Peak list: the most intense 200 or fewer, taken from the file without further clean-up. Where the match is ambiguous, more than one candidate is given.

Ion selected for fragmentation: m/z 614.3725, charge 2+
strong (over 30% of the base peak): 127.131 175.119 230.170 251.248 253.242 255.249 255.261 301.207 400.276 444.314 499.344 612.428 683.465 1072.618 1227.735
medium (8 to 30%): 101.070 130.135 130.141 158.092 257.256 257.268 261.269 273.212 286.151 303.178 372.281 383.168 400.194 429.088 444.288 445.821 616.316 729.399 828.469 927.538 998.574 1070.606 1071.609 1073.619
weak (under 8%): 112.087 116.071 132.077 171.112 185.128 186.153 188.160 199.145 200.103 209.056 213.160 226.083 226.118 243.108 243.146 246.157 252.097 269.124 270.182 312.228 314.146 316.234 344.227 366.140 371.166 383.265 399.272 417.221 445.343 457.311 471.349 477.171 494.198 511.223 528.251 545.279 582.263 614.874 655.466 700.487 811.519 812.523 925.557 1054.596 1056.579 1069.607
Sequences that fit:
1. (+229.16)-AVVLAQNQR, almost certain
Modifications: a TMT 6/10/11-plex tag on the N-terminus
Matched intensity: 47%
Bonds covered: 8 of 8
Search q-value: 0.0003
Protein: Coronin, actin binding protein, 1B (A0A3Q2FYQ0)
Location: 448-456
Taxon: Cyprinodon variegatus
Order not fixed by the main ion series: none
Peak labels: [(101.070, "imm(Q)"), (112.087, "imm(R-NH3)"), (127.131, "reporter"), (130.135, "reporter"), (130.141, "reporter"), (158.092, "y1-NH3"), (175.119, "y1"), (230.170, "whole tag"), (273.212, "a1"), (286.151, "y2-NH3"), (301.207, "b1"), (303.178, "y2"), (312.228, "internal VVL"), (314.146, "internal AQN"), (371.166, "internal QNQ"), (372.281, "a2"), (383.265, "internal VVLA"), (400.194, "y3-NH3"), (400.276, "b2"), (417.221, "y3"), (471.349, "a3"), (499.344, "b3"), (528.251, "y4-NH3"), (545.279, "y4"), (612.428, "b4"), (616.316, "y5"), (655.466, "a5"), (683.465, "b5"), (729.399, "y6"), (811.519, "b6"), (812.523, "b6 M+1"), (828.469, "y7"), (927.538, "y8"), (1227.735, "p")]

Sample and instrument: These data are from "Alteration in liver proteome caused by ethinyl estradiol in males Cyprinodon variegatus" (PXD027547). The sample under study is from Cyprinodon variegatus. enzyme=trypsin. Mass spectrometer: LTQ Orbitrap Elite.